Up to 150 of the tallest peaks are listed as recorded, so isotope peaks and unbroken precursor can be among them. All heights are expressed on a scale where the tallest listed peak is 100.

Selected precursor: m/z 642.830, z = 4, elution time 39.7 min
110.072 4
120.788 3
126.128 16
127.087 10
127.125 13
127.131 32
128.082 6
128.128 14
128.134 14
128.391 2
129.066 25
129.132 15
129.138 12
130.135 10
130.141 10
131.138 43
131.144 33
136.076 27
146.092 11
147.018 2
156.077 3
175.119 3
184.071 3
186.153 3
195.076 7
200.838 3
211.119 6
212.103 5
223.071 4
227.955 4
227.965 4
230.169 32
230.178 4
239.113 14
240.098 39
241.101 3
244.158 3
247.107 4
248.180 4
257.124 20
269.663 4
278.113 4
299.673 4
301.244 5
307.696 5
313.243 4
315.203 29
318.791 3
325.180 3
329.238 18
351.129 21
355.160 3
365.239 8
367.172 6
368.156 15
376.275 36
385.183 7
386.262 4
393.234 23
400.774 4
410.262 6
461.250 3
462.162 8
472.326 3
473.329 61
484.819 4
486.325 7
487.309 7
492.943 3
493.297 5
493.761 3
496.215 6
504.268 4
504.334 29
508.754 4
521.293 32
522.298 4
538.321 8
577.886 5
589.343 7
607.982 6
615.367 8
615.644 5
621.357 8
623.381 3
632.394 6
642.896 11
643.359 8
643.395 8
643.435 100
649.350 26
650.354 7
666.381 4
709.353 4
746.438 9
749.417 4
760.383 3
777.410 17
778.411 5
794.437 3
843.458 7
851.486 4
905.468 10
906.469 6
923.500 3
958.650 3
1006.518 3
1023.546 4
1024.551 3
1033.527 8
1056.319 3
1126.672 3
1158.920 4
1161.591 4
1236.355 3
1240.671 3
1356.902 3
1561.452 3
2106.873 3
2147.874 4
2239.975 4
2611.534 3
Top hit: (tmt)-YQQQQQQQQQYNNQQK(tmt)
Confidence: secure
Molecular formula: C103[13C]8H172N32[15N]2O36
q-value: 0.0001
Order taken from the database: Y11-N12
Annotated peaks:
376.275,y1
504.334,y2
632.394,y3
746.438,y4
1023.546,y6
393.234,b1
521.293,b2
649.350,b3
777.410,b4
905.468,b5
1033.527,b6
1161.591,b7
486.325,y2-H2O
487.309,y2-NH3
244.158,y2-NH3++
615.367,y3-NH3
843.458,y5-NH3
1006.518,y6-NH3
504.268,b2-NH3
760.383,b4-NH3
365.239,a1
493.297,a2
621.357,a3
749.417,a4
385.183,QQQ internal
136.076,immonium Y
230.169,tag ion
126.128,tag reporter
127.125,tag reporter
127.131,tag reporter
128.128,tag reporter
128.134,tag reporter
129.132,tag reporter
129.138,tag reporter
130.135,tag reporter
130.141,tag reporter
131.138,tag reporter
131.144,tag reporter
522.298,b2 isotope
650.354,b3 isotope
778.411,b4 isotope
906.469,b5 isotope
1024.551,y6 isotope

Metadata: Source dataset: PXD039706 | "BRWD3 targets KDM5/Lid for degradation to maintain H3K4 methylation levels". The biological source of the sample is Drosophila melanogaster. The sample: material: embryos; time: 18-24 h after egg laying; extract: anti-HA immunoprecipitation; mixed conditions: BRWD3-HA IP and Oregon-R control IP, 3 replicates each. Proteolytic enzyme: trypsin. Fragment spectra were generated by HCD and measured on Orbitrap Fusion.